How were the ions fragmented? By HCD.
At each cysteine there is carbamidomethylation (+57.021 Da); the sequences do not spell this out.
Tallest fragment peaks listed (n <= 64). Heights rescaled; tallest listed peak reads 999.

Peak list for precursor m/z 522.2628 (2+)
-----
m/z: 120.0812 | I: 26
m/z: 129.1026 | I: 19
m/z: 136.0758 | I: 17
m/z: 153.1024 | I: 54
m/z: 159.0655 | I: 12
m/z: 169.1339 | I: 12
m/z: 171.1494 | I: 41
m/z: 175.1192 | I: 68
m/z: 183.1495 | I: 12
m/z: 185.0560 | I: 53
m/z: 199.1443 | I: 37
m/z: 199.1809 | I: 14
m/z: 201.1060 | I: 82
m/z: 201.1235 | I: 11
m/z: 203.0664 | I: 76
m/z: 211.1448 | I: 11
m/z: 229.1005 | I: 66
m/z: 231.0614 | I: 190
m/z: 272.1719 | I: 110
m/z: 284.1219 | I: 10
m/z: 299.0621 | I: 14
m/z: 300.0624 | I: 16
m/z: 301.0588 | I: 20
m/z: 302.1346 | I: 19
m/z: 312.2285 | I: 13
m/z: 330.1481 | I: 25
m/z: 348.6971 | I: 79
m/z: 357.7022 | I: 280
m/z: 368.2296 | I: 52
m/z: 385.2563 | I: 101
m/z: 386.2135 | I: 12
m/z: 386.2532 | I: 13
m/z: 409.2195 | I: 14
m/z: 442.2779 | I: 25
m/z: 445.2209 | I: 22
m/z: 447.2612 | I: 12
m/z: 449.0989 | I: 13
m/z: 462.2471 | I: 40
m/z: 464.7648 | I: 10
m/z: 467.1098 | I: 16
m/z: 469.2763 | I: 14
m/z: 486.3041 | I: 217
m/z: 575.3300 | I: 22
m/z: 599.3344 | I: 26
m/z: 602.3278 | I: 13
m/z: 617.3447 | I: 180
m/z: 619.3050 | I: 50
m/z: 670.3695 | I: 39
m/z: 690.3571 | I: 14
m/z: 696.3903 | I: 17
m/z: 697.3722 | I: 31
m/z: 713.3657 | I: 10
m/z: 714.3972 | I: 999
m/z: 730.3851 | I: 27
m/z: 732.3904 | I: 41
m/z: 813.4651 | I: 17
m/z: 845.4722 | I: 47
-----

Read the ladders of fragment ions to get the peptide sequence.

Charge 2+ and m/z 522.2628 put the neutral mass of the precursor at 1042.511 Da.

y series from the C-terminal end, starting value H2O + H+ (19.018):
y1 175.1192: +156.1014 = R
y3 385.2563: +210.1371 = perhaps L/I + P (order unknown)
y4 486.3041: +101.0478 = T
y5 617.3447: +131.0406 = M
y6 714.3972: +97.0525 = P
y7 813.4651: +99.0679 = V
MH+ exceeds the last y ion by 230.05, corresponding to maybe D + D

What the steps support is <gap 230.05>VPMT<gap 210.1371>R; they leave the rest open.

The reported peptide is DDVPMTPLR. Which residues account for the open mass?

DD weighs 230.054, for the gap of 230.05.
PL weighs 210.137, for the gap of 210.1371.
Total: 1042.512 Da calculated, 1042.511 Da from the precursor.

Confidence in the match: very strong, 99%
Identified fragments:
175.1192 → y1
385.2563 → y3
486.3041 → y4
617.3447 → y5
714.3972 → y6
357.7022 → y6++
813.4651 → y7
231.0614 → b2
368.2296 → y3-NH3
469.2763 → y4-NH3
599.3344 → y5-H2O
696.3903 → y6-H2O
697.3722 → y6-NH3
348.6971 → y6-H2O++
203.0664 → a2
302.1346 → a3
183.1495 → internal PL-CO
201.1060 → internal PM-CO
211.1448 → internal PL
229.1005 → internal PM
330.1481 → internal PMT